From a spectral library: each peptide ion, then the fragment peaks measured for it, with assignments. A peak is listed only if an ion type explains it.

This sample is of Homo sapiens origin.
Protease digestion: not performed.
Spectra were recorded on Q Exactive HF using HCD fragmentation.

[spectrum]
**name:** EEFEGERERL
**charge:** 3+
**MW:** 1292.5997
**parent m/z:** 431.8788
peak_mz	RA	Ion
102.056	21.6	a1
120.082	100.0	immonium F
132.103	5.2	y1
231.101	7.3	a2
241.084	14.5	b2-H2O
249.125	10.1	internal EF-CO
277.121	7.1	internal EF
287.180	8.4	y4^2
288.206	4.6	y2
345.848	4.1	y8^3
380.212	79.9	y6^2
417.248	2.9	y3
435.729	25.2	y7-H2O^2
444.734	61.7	y7^2
509.757	3.5	y8-NH3^2
518.269	77.1	y8^2
573.786	7.8	y9-H2O^2
582.791	7.8	y9^2
742.391	5.3	y6-NH3
Confidence: 0.99

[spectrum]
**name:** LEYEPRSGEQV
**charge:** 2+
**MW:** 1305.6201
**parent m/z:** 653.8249
peak_mz	RA	Ion
101.072	8.7	immonium Q
102.056	21.1	immonium E
118.088	9.4	y1
136.077	47.1	immonium Y
215.141	97.1	a2
228.136	11.4	y2-H2O
229.120	9.9	y2-NH3
243.136	93.3	b2
246.147	4.0	y2
254.164	2.7	internal PR
265.121	22.4	internal EY-CO
275.105	4.0	internal EY-H2O
293.116	24.5	internal EY
386.703	2.1	y7^2
404.149	2.5	internal EYE-H2O
406.200	12.1	b3
422.160	2.5	internal EYE
507.249	2.4	a4
527.261	7.4	internal PRSGE
535.245	3.2	b4
675.347	3.9	y6
754.388	2.5	y7-H2O
755.373	13.5	y7-NH3
772.401	100.0	y7
883.433	2.8	y8-H2O
901.445	16.5	y8
1033.500	2.6	a9
1047.480	7.4	y9-NH3
1061.500	13.2	b9
1064.510	68.6	y9
1175.540	2.1	y10-H2O
1189.557	3.0	b10
1193.552	8.6	y10
Confidence: 0.99

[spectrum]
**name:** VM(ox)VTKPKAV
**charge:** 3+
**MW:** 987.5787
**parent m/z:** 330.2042
peak_mz	RA	Ion
70.066	9.4	immonium P
72.082	100.0	immonium V
74.061	6.8	immonium T
84.082	13.6	immonium K-NH3
118.088	8.1	y1
183.115	6.4	b2-CH4SO
189.125	5.3	y2
207.641	3.9	y4^2
219.118	11.1	a2
247.113	14.3	b2
308.870	3.1	precursor-CH4SO^3
317.222	3.4	y3
413.267	10.3	y8-CH4SO^2
414.274	16.4	y4
445.266	5.0	y8^2
643.420	6.4	y6
Confidence: 0.99

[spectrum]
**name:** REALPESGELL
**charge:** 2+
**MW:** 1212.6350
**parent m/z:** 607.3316
peak_mz	RA	Ion
84.046	7.6	immonium E-H2O
86.098	100.0	immonium L/I
102.056	18.9	immonium E
132.103	18.9	y1
145.062	3.1	internal SG
187.073	10.5	internal GE
215.141	1.8	internal EL-CO
227.105	5.0	internal PE
243.136	6.6	internal EL
245.188	25.0	y2
274.106	9.4	internal ESG
284.169	2.0	b5^2
296.127	1.8	internal PES-H2O
314.138	1.7	internal PES
348.691	3.4	b6^2
357.192	2.4	b3
383.201	4.9	b7-H2O^2
387.190	2.2	internal SGEL
411.712	6.9	b8-H2O^2
442.281	7.5	a4
470.276	32.8	b4
476.235	2.1	b9-H2O^2
485.240	3.0	b9^2
500.204	7.6	internal PESGE
613.288	3.2	internal PESGEL
668.379	2.7	a6
696.373	14.9	b6
744.384	3.5	y7
783.406	7.0	b7
840.428	15.8	b8
941.477	11.3	a9
952.451	2.3	b9-NH3
969.472	62.5	b9
1054.561	1.9	a10
1082.556	5.3	b10
Confidence: 0.99

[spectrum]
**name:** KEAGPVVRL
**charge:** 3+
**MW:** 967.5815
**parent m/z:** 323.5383
peak_mz	RA	Ion
70.066	100.0	immonium P
72.082	36.1	immonium V
84.082	26.7	immonium K-NH3
86.098	8.4	immonium L/I
101.109	1.8	a1
226.121	1.6	internal AGP
240.136	2.7	b2-H2O
256.179	3.4	internal VR
258.147	3.8	b2
271.179	5.0	y2-NH3
288.205	7.8	y2
292.202	3.4	y5^2
329.184	2.2	b3
358.212	2.2	a4
368.196	6.0	b4-H2O
369.179	5.8	b4-NH3
386.207	51.9	b4
387.274	52.5	y3
483.260	6.1	b5
486.344	21.8	y4
Confidence: 0.85
Runners-up: LGSQPVVLR, probability 0.10